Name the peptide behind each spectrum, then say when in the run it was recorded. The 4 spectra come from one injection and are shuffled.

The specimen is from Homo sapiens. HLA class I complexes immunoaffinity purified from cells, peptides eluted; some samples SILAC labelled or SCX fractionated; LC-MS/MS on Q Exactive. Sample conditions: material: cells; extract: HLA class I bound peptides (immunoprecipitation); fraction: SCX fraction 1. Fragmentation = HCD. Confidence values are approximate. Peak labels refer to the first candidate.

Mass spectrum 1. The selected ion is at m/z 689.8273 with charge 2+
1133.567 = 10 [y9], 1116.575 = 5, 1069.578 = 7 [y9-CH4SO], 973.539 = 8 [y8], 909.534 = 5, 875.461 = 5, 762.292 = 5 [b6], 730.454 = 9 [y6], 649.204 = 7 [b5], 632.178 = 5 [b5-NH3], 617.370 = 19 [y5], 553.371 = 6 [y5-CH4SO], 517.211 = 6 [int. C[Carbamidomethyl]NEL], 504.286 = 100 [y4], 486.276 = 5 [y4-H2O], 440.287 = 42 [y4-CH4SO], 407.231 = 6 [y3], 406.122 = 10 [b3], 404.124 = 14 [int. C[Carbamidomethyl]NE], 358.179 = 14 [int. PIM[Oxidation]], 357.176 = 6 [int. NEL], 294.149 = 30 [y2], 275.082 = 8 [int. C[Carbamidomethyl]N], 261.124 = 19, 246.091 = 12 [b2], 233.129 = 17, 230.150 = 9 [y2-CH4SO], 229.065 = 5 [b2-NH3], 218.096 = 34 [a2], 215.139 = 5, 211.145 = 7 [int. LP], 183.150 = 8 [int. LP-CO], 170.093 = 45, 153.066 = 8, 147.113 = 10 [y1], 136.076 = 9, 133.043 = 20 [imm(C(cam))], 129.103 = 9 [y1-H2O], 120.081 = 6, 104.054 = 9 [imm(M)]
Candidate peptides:
1. NMC[Carbamidomethyl]NELLPIM[Oxidation]K - 99%
tR = 137.3 min

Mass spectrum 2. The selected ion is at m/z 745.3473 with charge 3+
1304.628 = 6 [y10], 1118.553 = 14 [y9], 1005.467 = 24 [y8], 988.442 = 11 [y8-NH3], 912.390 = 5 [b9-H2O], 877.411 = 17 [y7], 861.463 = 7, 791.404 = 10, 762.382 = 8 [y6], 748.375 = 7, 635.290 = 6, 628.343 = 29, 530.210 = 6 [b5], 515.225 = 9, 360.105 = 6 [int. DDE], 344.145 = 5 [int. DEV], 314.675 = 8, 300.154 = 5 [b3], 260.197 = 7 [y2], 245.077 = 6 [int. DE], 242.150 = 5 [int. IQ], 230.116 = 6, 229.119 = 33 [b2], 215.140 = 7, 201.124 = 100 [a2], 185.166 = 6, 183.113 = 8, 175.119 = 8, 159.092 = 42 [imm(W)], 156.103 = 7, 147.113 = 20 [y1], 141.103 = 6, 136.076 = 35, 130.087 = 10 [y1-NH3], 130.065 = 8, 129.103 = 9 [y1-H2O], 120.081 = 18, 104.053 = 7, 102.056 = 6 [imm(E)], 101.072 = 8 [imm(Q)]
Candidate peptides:
1. DIADDEVATWIQDC[Carbamidomethyl]NDLLK - 99%
tR = 235.4 min

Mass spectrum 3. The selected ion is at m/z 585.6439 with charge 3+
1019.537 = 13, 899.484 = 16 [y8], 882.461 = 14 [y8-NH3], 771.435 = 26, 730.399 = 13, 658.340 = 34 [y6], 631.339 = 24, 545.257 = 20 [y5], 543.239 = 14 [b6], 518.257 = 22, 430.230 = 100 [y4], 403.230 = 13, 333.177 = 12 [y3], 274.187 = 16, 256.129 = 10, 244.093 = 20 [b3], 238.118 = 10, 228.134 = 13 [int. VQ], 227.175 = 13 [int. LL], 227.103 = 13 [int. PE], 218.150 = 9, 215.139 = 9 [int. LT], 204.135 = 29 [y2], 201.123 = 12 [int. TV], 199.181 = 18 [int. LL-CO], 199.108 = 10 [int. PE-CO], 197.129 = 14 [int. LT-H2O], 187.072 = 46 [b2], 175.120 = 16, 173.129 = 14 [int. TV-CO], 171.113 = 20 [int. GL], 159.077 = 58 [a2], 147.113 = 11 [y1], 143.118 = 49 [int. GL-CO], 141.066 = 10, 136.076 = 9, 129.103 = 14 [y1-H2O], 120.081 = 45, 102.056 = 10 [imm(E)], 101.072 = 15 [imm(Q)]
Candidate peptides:
1. DAGEGLLTVQILDPEGK - 99%
tR = 217.1 min

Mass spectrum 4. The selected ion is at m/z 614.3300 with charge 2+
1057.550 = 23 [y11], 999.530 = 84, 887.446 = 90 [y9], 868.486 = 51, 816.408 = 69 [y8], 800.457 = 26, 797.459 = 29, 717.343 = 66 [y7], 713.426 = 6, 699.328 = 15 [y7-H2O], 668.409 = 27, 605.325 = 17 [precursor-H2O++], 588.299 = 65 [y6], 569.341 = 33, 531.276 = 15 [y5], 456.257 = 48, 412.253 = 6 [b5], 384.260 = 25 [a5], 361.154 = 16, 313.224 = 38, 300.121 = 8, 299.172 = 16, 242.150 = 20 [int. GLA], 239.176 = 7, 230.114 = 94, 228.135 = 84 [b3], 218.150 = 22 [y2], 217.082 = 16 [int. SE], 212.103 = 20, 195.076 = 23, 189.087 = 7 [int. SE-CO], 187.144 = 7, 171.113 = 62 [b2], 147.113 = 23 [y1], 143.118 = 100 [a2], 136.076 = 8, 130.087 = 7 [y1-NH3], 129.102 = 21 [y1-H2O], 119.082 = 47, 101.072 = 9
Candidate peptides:
1. GLGLAVEGPSEAK - 99%
tR = 108.2 min